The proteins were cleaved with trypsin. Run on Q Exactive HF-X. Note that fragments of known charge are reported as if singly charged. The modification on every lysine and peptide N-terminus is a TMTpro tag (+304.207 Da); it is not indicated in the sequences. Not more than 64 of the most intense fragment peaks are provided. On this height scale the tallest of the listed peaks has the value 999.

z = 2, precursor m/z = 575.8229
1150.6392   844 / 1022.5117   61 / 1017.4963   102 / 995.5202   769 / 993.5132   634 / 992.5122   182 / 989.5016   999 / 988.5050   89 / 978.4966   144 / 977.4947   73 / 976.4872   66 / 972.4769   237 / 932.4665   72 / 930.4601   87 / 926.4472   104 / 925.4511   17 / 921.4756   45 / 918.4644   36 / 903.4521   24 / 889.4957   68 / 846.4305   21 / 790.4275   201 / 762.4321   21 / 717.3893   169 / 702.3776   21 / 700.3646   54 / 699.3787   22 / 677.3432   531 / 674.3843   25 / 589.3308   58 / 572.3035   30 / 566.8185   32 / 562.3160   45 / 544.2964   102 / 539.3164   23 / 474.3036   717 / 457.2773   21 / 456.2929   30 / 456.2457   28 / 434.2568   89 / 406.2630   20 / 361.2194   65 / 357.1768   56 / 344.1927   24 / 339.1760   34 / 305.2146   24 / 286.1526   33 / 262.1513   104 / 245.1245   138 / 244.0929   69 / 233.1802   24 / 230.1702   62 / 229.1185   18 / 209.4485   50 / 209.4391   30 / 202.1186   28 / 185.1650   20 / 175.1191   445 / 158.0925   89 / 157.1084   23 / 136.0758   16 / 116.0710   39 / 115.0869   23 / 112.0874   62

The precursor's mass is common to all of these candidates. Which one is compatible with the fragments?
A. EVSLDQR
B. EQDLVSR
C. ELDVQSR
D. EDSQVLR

It is B, EQDLVSR.

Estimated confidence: 99%
Labelled peaks:
prec: 1150.6392
y4: 474.3036
b3: 677.3432
y1: 175.1191
b4: 790.4275
y6: 717.3893
y2-NH3: 245.1245
y2: 262.1513
y1-NH3: 158.0925
b1: 434.2568
b5: 889.4957
y3: 361.2194
Imm-R-NH3: 112.0874
y5: 589.3308
int. QDL: 357.1768
y6-NH3: 700.3646
b2: 562.3160
prec-H2O^2: 566.8185
y5-NH3: 572.3035
y4-H2O: 456.2929
int. QDLV: 456.2457
whole tag: 305.2146
y3-NH3: 344.1927
y1-H2O: 157.1084
y6-H2O: 699.3787
a4: 762.4321
y4-NH3: 457.2773
a1: 406.2630